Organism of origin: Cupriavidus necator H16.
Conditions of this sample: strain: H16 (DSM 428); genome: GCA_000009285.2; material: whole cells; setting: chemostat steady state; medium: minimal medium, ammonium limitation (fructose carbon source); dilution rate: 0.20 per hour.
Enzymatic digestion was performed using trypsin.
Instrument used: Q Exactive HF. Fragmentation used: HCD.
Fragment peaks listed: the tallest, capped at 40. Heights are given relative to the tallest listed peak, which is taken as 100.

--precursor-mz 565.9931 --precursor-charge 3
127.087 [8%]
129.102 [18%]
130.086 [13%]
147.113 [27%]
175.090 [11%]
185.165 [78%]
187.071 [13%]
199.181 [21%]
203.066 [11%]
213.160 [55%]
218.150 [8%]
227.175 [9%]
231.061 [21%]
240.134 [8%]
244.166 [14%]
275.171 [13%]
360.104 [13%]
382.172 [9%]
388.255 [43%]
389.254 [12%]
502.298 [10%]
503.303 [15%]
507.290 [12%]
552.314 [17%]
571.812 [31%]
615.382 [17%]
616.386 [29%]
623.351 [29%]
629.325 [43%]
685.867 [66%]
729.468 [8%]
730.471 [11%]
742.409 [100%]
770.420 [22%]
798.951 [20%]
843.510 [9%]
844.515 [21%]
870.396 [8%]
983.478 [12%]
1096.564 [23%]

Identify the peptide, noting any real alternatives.
VLILDEPTRGVDIGAK
Conf.: very strong

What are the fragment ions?
147.11: y1 +K
218.15: y2 +A
275.17: y3 +G
388.26: y4 +I
507.29: y10^2+
571.81: y11^2+ +E
629.33: y12^2+ +D
685.87: y13^2+ +L
742.41: y14^2+ +I
798.95: y15^2+ +L
213.16: b2 +VL
129.10: y1-H2O
130.09: y1-NH3
185.17: a2
199.18: int LI-CO
227.18: int LI
Looks chimeric with: DDEFAYTIR (2+, m/z 565.26): b2 231.06, b3 360.10, y3 389.25, y4 552.31, y5 623.35, y6 770.42